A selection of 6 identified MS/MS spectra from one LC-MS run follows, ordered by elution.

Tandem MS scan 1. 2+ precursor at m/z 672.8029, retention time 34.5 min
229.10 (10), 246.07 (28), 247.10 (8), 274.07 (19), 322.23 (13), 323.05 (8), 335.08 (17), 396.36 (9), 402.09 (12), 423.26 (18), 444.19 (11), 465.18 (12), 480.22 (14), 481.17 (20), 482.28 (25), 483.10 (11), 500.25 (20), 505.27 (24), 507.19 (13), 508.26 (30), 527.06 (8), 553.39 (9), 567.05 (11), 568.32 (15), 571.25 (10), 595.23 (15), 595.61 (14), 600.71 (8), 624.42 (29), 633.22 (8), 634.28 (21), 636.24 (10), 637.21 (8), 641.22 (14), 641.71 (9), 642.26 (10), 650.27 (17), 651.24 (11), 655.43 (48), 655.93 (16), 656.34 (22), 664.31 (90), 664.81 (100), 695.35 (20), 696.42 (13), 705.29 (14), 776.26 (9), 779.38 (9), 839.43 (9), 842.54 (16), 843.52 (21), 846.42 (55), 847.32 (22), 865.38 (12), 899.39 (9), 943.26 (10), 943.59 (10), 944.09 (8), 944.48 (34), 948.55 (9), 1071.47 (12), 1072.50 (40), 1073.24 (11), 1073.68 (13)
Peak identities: y2 at 322.23, y3 at 423.26, y4 at 480.22, y6 at 695.35, y7 at 842.54, y9 at 1071.47, b2 at 274.07, b3 at 402.09, b5 at 650.27, b7 at 865.38, b5-NH3 at 633.22, a2 at 246.07
First choice: C(+57.02)IQTM(+15.99)QSGTFR (prob. 99%)

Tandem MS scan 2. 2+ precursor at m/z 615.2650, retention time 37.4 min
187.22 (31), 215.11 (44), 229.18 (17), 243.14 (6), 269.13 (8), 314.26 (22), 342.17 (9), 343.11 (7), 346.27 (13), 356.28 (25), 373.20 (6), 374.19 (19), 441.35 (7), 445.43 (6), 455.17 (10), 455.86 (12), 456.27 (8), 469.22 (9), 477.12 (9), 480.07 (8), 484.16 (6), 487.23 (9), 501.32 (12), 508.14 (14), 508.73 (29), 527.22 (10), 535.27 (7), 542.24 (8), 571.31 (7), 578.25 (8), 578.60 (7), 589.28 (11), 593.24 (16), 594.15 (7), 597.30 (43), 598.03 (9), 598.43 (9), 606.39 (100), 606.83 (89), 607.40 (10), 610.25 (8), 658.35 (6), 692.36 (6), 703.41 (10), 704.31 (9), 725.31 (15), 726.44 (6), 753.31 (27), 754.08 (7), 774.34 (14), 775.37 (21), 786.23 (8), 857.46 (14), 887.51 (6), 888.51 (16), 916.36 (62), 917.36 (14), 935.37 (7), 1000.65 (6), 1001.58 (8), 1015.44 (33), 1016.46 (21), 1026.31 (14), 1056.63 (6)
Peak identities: y6 at 593.24, y7 at 753.31, y8 at 916.36, y9 at 1015.44, y9++ at 508.14, b2 at 215.11, b3 at 314.26, b9 at 1026.31, a2 at 187.22, parent-H2O++ at 606.39, y6 isotope at 594.15, y8 isotope at 917.36, y9 isotope at 1016.46
First choice: TLVYC(+57.02)GC(+57.02)GDGK (prob. 99%)

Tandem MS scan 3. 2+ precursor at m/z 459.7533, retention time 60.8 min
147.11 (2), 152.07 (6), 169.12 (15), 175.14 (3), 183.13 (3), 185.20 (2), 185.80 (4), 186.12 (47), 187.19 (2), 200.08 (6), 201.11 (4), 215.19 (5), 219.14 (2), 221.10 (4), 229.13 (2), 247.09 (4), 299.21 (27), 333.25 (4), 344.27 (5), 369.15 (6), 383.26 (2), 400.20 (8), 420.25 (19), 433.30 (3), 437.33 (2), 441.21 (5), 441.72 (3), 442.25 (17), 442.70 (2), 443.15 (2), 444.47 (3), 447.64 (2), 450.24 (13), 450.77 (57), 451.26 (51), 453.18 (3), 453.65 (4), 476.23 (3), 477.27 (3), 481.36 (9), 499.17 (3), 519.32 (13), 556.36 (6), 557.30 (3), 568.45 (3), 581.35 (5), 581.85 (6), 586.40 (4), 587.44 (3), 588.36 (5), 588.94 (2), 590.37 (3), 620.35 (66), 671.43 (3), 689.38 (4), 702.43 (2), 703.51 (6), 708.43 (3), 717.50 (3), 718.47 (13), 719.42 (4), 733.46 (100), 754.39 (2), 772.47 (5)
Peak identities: y1 at 147.11, y2 at 333.25, y3 at 420.25, y4 at 519.32, y5 at 620.35, y6 at 733.46, b2 at 186.12, b3 at 299.21, b4 at 400.20, b6 at 586.40, b7 at 772.47, b2-NH3 at 169.12, b4-NH3 at 383.26, b5-H2O at 481.36, b7-H2O at 754.39, parent-H2O++ at 450.77
First choice: GQLTVSWK (prob. 99%)

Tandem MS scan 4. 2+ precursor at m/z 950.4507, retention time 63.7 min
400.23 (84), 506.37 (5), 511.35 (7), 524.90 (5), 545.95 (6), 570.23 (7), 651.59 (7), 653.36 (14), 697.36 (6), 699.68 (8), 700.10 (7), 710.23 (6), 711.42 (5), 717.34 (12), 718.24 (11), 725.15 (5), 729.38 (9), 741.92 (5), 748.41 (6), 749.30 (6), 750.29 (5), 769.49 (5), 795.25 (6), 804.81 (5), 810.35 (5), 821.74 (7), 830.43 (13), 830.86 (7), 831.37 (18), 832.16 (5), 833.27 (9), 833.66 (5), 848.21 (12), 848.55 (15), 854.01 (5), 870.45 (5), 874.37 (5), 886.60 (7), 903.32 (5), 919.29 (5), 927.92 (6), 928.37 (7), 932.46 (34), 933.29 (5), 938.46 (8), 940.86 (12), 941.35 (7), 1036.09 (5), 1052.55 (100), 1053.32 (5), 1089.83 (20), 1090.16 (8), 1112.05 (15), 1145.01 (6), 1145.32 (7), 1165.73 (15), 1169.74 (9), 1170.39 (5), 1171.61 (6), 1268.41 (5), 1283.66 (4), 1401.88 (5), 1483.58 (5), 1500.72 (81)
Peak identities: y3 at 400.23, y5 at 570.23, y9 at 1052.55, y10 at 1165.73, b7 at 848.55, b13 at 1500.72, y7-NH3 at 810.35, y8-NH3 at 938.46, b6-H2O at 717.34, b7-H2O at 830.43, b7-NH3 at 831.37, b8-NH3 at 928.37, b13-NH3 at 1483.58
First choice: MTEMNQIPQEQAVPQR (prob. 90%)

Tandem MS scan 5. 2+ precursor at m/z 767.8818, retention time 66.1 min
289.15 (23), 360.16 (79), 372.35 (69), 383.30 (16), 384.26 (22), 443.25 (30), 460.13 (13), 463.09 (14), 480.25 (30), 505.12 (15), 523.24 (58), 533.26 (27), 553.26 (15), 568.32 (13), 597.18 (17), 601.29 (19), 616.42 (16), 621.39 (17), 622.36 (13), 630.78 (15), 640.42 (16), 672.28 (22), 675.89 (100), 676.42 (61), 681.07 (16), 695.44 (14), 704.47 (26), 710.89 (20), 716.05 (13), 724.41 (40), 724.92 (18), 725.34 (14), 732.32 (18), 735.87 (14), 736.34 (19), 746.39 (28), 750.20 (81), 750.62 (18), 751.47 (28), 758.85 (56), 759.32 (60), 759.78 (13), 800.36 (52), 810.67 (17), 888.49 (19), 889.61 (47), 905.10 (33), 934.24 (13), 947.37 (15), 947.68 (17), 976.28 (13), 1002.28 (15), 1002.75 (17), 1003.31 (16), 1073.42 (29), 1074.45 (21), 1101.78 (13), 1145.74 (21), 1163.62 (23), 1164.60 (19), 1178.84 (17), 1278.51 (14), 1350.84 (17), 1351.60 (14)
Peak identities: y4 at 443.25, y6 at 601.29, y7 at 672.28, y9 at 800.36, y11 at 1002.75, y12 at 1073.42, b5 at 533.26, b10 at 934.24, b13 at 1163.62, b6-H2O at 616.42, a5 at 505.12, y3 or y8++ at 372.35, parent-H2O++ at 759.32, b13 isotope at 1164.60
First choice: WAGFATTGAASAAPQK (prob. 90%)

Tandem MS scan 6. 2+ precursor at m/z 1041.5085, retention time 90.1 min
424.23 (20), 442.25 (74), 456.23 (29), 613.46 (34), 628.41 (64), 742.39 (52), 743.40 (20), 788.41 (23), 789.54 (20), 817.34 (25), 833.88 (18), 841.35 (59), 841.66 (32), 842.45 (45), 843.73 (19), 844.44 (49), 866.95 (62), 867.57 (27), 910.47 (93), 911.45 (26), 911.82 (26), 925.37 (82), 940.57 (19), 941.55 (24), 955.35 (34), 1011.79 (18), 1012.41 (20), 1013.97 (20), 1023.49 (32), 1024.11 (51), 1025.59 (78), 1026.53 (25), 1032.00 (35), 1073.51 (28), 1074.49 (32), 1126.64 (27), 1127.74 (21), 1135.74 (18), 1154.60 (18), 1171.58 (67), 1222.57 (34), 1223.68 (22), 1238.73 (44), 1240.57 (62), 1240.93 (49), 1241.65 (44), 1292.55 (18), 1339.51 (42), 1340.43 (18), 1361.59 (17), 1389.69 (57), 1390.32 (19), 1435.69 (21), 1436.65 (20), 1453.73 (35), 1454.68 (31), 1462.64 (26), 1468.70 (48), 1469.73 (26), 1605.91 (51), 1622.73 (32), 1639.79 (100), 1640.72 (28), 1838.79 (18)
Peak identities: y4 at 442.25, y5 at 628.41, y8 at 910.47, y9 at 1025.59, y10 at 1126.64, y11 at 1240.57, y12 at 1339.51, y13 at 1468.70, b6 at 613.46, b7 at 742.39, b8 at 841.35, b9 at 955.35, b11 at 1171.58, b14 at 1453.73, b15 at 1639.79, y4-H2O at 424.23, b11-NH3 at 1154.60, b14-H2O at 1435.69, b15-NH3 at 1622.73, parent-H2O++ at 1032.00, b7 isotope at 743.40, y8 isotope at 911.45, y9 isotope at 1026.53, y10 isotope at 1127.74, y12 isotope at 1340.43, b14 isotope at 1454.68, y13 isotope at 1469.73, b15 isotope at 1640.72
First choice: ALAEEVEVNTDPNAWPTPK at M+1 (prob. 90%)

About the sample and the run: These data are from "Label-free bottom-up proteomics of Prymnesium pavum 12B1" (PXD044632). This one is from Prymnesium parvum. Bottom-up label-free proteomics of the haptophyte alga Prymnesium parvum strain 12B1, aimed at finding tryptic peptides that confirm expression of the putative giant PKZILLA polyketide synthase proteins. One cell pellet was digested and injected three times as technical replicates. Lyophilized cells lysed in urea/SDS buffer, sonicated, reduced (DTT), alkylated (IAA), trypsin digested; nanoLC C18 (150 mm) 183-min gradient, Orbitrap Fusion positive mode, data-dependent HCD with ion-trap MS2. Sample conditions: strain: 12B1; material: lyophilized cell pellet; extract: tryptic peptides (urea/SDS lysate). Digestion of the proteins employed trypsin. The fragmentation method was CID, and the measurements were made on Orbitrap Fusion. Expect fragment mass errors of up to 0.5 m/z.